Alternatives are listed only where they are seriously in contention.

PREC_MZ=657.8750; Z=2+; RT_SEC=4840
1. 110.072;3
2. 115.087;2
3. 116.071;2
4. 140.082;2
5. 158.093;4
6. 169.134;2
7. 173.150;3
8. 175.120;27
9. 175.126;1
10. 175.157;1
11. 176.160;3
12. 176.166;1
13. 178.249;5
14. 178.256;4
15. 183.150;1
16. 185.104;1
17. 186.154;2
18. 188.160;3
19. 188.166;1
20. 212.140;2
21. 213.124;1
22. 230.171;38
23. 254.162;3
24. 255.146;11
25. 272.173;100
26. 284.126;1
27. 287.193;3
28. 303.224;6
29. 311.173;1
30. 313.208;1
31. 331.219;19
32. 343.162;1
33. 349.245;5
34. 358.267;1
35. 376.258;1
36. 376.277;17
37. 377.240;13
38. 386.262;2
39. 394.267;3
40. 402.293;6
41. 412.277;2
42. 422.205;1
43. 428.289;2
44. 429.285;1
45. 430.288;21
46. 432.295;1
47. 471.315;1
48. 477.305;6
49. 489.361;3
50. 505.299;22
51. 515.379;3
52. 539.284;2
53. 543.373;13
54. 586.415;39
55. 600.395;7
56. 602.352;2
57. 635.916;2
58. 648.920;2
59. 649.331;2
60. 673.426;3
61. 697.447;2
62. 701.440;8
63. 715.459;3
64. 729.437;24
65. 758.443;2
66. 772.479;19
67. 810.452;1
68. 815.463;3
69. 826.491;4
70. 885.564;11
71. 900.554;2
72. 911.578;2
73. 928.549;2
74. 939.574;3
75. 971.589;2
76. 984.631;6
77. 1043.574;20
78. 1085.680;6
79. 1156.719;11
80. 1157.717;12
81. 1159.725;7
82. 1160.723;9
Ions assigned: 175.120: y1 +R; 272.173: y2 +P; 810.452: y8; 377.240: b1 +(+229.16)-F; 505.299: b2 +Q; 602.352: b3 +P; 758.443: b5 +VG; 815.463: b6 +G; 928.549: b7 +I; 1043.574: b8 +D; 158.093: y1-NH3; 254.162: y2-H2O; 255.146: y2-NH3; 349.245: a1; 477.305: a2; 900.554: a7; 311.173: int PVGG; 343.162: int GGID; 539.284: int PVGGID; 230.171: cleaved tag
Assignment: (+229.16)-FQPVGGIDPR
Match confidence: 99%
Modified residues: a TMT 6/10/11-plex tag on the N-terminus | Elemental formula: C57[13C]4H96N15[15N]O16 | Calculated mass: 1313.7295 Da | Bonds covered: 8 of 9 | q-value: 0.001 | Observed mass: 1313.735 Da
Likely co-fragmented peptide: (+229.16)-TVIGEPIK(+229.16) [z=2] - 376.277: y1; 430.288: b2; 489.361: y2; 543.373: b3; 586.415: y3; 600.395: b4; 715.459: y4; 729.437: b5; 772.479: y5; 826.491: b6; 885.564: y6; 939.574: b7; 984.631: y7

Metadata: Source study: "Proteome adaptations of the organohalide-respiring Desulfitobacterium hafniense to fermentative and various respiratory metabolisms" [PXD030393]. Sample organism: Desulfitobacterium hafniense DCB-2. Conditions of this sample: strain: DCB-2; material: cells; extract: OFF-Gel peptide fraction; fraction: 04. The enzyme used for digestion was trypsin. Precursors were fragmented using HCD; instrument: Orbitrap Fusion Lumos.